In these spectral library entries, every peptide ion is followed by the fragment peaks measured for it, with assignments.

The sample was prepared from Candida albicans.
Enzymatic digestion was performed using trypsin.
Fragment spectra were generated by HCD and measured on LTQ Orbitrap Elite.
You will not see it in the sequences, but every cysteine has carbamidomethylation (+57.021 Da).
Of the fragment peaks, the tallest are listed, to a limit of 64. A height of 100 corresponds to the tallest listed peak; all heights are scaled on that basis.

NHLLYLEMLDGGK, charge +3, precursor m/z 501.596
102.056 17 Imm-E
104.054 17 Imm-M
110.072 12 Imm-H
120.082 22
129.103 50 y1-H2O
130.066 5
130.087 10 y1-NH3
136.077 85 Imm-Y
147.114 15 y1
157.098 9
159.093 93
166.062 5
169.134 8
175.120 19
183.150 11
186.125 5 y2-H2O
187.088 15
187.145 8
200.144 3
204.135 10 y2
207.126 5
211.145 7
215.140 7
217.137 16
229.119 4
230.079 4 DGG internal
235.085 7 b2-NH3
235.120 29
235.145 28
243.134 5
244.167 5
245.132 10
252.110 31 b2
255.151 8
261.157 36 y3
272.177 28
274.646 6
299.064 4
343.178 19
347.184 3 b3-H2O
348.169 4 b3-NH3
365.195 36 b3
366.161 4
371.194 5
376.185 26 y4
434.189 7
444.172 4
445.258 6
461.256 4 b4-NH3
478.280 29 b4
489.270 19 y5
531.245 28
548.286 100
613.350 5 a5
620.310 17 y6
641.345 19 b5
658.386 7
661.370 18
731.342 6 y7-H2O
741.378 6
749.353 10 y7
754.430 4 b6
757.462 8
847.451 18
Probability: 0.99

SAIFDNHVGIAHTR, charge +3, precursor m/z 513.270
101.072 19
102.056 17
110.072 81 Imm-H
120.082 100 Imm-F
129.103 68
130.087 25
131.082 84 a2
136.076 66
141.103 7
147.114 36
157.134 18 AI-CO internal
158.093 7 y1-NH3
159.078 38 b2
169.098 9
173.129 13
175.120 61 y1
185.129 8 AI internal
185.166 12
187.072 14
187.145 8
192.016 10
198.125 15
199.182 55
201.124 14
210.026 69
213.124 12
215.140 10
226.120 13
227.177 22
233.166 12
234.145 9
235.157 13
251.104 13
252.111 18 NH internal
272.161 8 b3
276.169 9 y2
288.204 19
334.142 10
354.178 8
367.138 11 DNH internal
413.228 10 y3
445.754 14 y8(2+)
484.267 20 y4
485.282 12
486.208 19
496.302 16
502.776 12 y9(2+)
504.740 8
515.243 8
515.333 22
560.290 13 y10(2+)
597.351 53 y5
625.313 12 y11-NH3(2+)
633.823 36 y11(2+)
643.393 30
654.373 88 y6
690.367 12 y12(2+)
696.421 19
700.404 17
753.441 38 y7
801.437 15
803.408 20
815.422 36
817.418 8
Probability: 0.99